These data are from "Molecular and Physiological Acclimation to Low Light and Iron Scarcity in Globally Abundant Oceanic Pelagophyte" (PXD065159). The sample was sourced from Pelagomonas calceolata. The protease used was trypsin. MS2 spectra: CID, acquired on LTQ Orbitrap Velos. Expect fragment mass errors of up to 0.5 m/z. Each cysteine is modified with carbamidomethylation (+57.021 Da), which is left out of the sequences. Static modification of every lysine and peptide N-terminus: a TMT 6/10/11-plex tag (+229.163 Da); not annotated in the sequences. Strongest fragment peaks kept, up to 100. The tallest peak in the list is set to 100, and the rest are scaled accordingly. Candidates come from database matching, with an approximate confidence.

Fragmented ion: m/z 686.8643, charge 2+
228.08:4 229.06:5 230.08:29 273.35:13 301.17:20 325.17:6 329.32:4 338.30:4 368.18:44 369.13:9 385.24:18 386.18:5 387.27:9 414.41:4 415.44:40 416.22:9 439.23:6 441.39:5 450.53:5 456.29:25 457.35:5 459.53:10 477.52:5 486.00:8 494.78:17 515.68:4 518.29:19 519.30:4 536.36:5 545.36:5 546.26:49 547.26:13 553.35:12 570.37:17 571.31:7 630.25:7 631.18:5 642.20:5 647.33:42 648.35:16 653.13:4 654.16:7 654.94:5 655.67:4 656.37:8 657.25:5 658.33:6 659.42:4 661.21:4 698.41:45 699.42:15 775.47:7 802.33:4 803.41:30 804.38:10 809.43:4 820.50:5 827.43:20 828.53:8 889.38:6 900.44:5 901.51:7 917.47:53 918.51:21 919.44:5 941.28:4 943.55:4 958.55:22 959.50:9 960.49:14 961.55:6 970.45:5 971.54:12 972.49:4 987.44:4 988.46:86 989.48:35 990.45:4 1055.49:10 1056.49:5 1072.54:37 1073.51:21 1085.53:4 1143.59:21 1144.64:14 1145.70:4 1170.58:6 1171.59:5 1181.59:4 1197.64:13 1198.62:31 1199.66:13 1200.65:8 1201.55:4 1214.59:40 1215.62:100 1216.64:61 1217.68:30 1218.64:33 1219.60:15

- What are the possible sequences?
  1. ANMEQNAPLR (prob. 99%)

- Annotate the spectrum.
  {"y3": 385.24, "y4": 456.29, "y5": 570.37, "y6": 698.41, "y7": 827.43, "y8": 958.55, "y9": 1072.54, "b1": 301.17, "b2": 415.44, "b3": 546.26, "b5": 803.41, "b6": 917.47, "b7": 988.46, "b8": 1085.53, "b9": 1198.62, "y4-NH3": 439.23, "y5-NH3": 553.35, "y7-H2O": 809.43, "y9-NH3": 1055.49, "b4-NH3": 658.33, "b6-NH3": 900.44, "b7-H2O": 970.45, "b7-NH3": 971.54, "b9-NH3": 1181.59, "a1": 273.35, "a2": 387.27, "a3": 518.29, "a4": 647.33, "a7": 960.49, "a9": 1170.58, "y3+i": 386.18, "y4+i": 457.35, "b3+i": 547.26, "y5+i": 571.31, "b4-NH3+i": 659.42, "y6+i": 699.42, "b5+i": 804.38, "y7+i": 828.53, "b6+i": 918.51, "y8+i": 959.50, "b7-NH3+i": 972.49, "b7+i": 989.48, "y9-NH3+i": 1056.49, "y9+i": 1073.51, "b9+i": 1199.66}